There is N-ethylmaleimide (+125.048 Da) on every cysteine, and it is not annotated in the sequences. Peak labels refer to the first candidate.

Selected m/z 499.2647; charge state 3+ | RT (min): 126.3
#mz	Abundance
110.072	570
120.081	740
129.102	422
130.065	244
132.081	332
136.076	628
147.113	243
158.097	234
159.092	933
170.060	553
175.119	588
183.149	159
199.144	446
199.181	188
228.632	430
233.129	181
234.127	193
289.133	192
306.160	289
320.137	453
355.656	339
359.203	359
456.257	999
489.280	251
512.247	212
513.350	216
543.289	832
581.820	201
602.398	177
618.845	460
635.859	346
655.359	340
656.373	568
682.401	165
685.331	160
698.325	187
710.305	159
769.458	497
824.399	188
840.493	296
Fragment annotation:
- 456.257: y4+
- 159.092: W immonium
- 543.289: y5+
- 120.081: F immonium
- 175.119: y1+
- 110.072: H immonium
- 656.373: y6+
- 769.458: y7+
- 320.137: b5-NH3++
- 228.632: y4++
- 359.203: y3+
- 655.359: y12++
- 355.656: b6-NH3++
- 840.493: y8+
- 306.160: a2+
- 489.280: y9++
- 581.820: y11++
- 710.305: b6-NH3+
Peptide call: WFANHALLSPPSR - 99%
Chemical formula: C70H102N20O17; Monoisotopic mass: 1494.7732 Da; Bonds covered: 10 of 12; Source protein: Probable ubiquitin carboxyl-terminal hydrolase FAF (faf, P55824); Location: 2188-2200; Organism: Drosophila melanogaster; Neutral mass: 1494.772 Da

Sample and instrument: Biological source: Drosophila melanogaster. Sample conditions: strain: S2R+; material: cells; genotype: control knockdown (lacZ dsRNA). Proteins were subjected to digestion with trypsin. The fragmentation method was HCD, and the measurements were made on Q Exactive Plus.